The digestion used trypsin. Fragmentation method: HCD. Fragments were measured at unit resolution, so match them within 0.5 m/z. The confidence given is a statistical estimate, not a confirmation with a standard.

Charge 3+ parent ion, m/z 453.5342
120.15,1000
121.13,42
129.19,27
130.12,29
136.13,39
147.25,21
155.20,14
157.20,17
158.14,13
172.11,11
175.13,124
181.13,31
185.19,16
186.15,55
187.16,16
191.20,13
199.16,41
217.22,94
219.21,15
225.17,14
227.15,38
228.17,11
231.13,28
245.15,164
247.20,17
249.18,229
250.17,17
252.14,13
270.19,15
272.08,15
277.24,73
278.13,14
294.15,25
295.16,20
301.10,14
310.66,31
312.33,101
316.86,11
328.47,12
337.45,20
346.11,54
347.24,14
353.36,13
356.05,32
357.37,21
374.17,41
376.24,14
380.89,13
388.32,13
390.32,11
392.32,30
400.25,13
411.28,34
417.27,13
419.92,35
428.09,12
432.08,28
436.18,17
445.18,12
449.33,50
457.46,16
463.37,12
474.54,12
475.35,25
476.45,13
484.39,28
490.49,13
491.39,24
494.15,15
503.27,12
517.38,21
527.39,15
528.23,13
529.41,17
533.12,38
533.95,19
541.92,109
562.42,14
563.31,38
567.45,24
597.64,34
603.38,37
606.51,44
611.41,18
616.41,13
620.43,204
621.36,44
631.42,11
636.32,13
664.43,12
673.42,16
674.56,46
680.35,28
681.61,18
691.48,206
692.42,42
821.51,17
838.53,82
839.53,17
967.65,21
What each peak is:
175.13,y1
312.33,y2
449.33,y3
563.31,y4
620.43,y5
691.48,y6
838.53,y7
419.92,y7 2+
967.65,y8
484.39,y8 2+
541.92,y9 2+
606.51,y10 2+
277.24,b2
392.32,b3
603.38,y5-NH3
249.18,a2
120.15,immonium F
621.36,y5 isotope
692.42,y6 isotope
839.53,y7 isotope
Ranked matches: {"FEDEFAGNHHR": "confident"}
Error: +0.6 ppm
Matched intensity: 58%
Cleavages seen: 10 of 10
Protein match: Peptidyl-prolyl cis-trans isomerase (DR_0237, Q9RXR9)
Species: Deinococcus radiodurans
Measured neutral mass: 1357.581 Da
Order taken from the database: none